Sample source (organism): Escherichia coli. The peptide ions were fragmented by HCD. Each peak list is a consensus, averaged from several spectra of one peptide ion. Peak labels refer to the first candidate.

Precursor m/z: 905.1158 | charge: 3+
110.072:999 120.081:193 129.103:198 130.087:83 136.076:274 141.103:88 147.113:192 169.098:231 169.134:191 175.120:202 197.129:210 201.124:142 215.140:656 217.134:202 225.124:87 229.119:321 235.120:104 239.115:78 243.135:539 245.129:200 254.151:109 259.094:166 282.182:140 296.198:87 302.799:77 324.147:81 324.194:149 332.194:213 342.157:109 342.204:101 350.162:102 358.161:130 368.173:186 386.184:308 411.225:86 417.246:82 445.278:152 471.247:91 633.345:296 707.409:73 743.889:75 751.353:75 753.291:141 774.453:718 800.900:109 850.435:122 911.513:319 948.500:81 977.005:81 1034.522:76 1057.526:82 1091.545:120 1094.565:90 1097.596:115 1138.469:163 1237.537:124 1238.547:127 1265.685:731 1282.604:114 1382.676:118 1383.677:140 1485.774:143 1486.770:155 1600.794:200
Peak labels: 147.113 y(1) +K | 332.194 y(3) +GQ | 445.278 y(4) +I | 707.409 y(6) +YV | 1034.522 y(9) +PDD | 1091.545 y(10) +G | 1382.676 y(13) +PGH | 129.103 y(1)-H2O | 130.087 y(1)-NH3 | 217.134 b(4)-H2O^2+ | 110.072 imm H | 136.076 imm Y | 1383.677 y(13) isotope
Proposed peptide: HVTLDAGTGAVHTAPGHGPDDYVIGQK
ID confidence: probable, 90%
Close rivals: -
Calculated mass: 2712.3256 Da; Intensity explained: 23%; Protein match: Isoleucine--tRNA ligase (ileS, P00956); Order not fixed by the main ion series: H1-A14, P15-H17, P19-D21, Y22-V23, G25-Q26